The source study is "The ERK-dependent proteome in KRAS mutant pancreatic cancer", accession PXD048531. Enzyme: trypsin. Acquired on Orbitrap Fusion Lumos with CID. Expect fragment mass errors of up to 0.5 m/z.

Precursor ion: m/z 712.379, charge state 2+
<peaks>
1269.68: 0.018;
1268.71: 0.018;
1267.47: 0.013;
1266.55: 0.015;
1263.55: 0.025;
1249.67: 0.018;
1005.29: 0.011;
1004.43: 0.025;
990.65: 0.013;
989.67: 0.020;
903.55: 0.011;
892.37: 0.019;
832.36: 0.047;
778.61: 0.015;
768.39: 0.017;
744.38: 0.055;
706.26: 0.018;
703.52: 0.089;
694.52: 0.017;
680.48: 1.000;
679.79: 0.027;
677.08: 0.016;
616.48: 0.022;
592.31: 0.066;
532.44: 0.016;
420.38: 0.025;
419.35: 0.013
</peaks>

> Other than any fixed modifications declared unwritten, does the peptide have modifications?
Yes, a TMTpro tag on the N-terminus.

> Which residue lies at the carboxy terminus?
Arginine, written R.

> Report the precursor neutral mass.
By the relation M = (m/z − 1.00728) × 2, M is 1422.743 Da.

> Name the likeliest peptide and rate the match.
#1 [TMTpro]-NIPDYLNDR 90%

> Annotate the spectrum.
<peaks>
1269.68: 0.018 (?);
1268.71: 0.018 (?);
1267.47: 0.013 (?);
1266.55: 0.015 (?);
1263.55: 0.025 (?);
1249.67: 0.018 (b8);
1005.29: 0.011 (?);
1004.43: 0.025 (?);
990.65: 0.013 (?);
989.67: 0.020 (?);
903.55: 0.011 (?);
892.37: 0.019 (?);
832.36: 0.047 (?);
778.61: 0.015 (?);
768.39: 0.017 (?);
744.38: 0.055 (b4);
706.26: 0.018 (?);
703.52: 0.089 (parent-H2O^2);
694.52: 0.017 (?);
680.48: 1.000 (y5);
679.79: 0.027 (?);
677.08: 0.016 (?);
616.48: 0.022 (?);
592.31: 0.066 (?);
532.44: 0.016 (?);
420.38: 0.025 (?);
419.35: 0.013 (?)
</peaks>

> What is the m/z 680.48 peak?
m/z 680.48, ion y5, the last 5 residues (YLNDR), charge 1+.

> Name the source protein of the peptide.
Germinal-center associated nuclear protein (MCM3AP, O60318), residues 441 to 449.

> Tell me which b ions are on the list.
b4 and b8.

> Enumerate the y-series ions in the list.
y5.